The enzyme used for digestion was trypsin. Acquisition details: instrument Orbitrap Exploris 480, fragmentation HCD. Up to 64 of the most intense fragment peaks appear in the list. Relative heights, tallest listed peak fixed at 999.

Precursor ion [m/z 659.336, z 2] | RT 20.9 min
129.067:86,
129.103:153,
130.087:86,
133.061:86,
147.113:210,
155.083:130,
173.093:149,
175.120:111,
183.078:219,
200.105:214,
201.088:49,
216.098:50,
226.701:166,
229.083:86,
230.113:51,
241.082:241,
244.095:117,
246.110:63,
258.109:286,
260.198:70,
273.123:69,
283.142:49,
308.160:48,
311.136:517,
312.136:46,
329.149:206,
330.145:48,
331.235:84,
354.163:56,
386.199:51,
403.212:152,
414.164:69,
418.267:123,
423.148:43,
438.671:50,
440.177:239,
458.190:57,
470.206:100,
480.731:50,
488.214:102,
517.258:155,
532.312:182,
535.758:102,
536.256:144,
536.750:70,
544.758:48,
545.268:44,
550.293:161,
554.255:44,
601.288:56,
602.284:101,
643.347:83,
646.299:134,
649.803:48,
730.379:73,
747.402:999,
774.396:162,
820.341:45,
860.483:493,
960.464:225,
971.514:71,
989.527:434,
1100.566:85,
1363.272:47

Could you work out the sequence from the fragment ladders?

Neutral mass 1316.657 Da (precursor m/z 659.336, 2+).

Stepping through the y ions from the C-terminus, beginning from water plus a proton (19.018):
y1 147.113: +128.095 = K
y2 260.198: +113.085 = L/I
y3 331.235: +71.037 = A
y4 418.267: +87.032 = S
y5 532.312: +114.045 = N
y7 747.402: +215.090 = a gap (could be N + T, or Q + S, in either order)
y8 860.483: +113.081 = L/I
y9 989.527: +129.044 = E
Delta (MH+ - last y): 328.14 = a gap, not read here

b ions in order from the N-terminus, measured from a proton (1.007):
b2 201.088: +200.081 = a gap (could be A + E, in either order)
b3 329.149: +128.061 = Q
b4 458.190: +129.041 = E

Partial sequence: <gap 200.081>QEL<gap 215.090>NSALK. L stands for leucine or isoleucine, which have the same mass.

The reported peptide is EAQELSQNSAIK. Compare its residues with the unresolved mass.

200.081: EA, 200.080 by calculation
215.090: SQ, 215.091 by calculation
Calculated mass 1316.657 Da; observed 1316.657 Da.

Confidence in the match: confident, 99%
Ion assignments: y7+ at 747.402 | b3-H2O+ at 311.136 | y8+ at 860.483 | y9+ at 989.527 | internal QE at 258.109 | b4-H2O+ at 440.177 | b2-H2O+ at 183.078 | internal AQ at 200.105 | y1+ at 147.113 | b3+ at 329.149 | y5+ at 532.312 | y10-H2O++ at 550.293 | y1-H2O+ at 129.103 | a2+ at 173.093 | y4+ at 418.267 | y1-NH3+ at 130.087 | y10-NH3+ at 1100.566 | y3+ at 331.235 | y6-NH3+ at 643.347 | y7-NH3+ at 730.379 | y9-H2O+ at 971.514 | y2+ at 260.198 | b4+ at 458.190 | internal QE-CO at 230.113 | internal SQ at 216.098 | b2+ at 201.088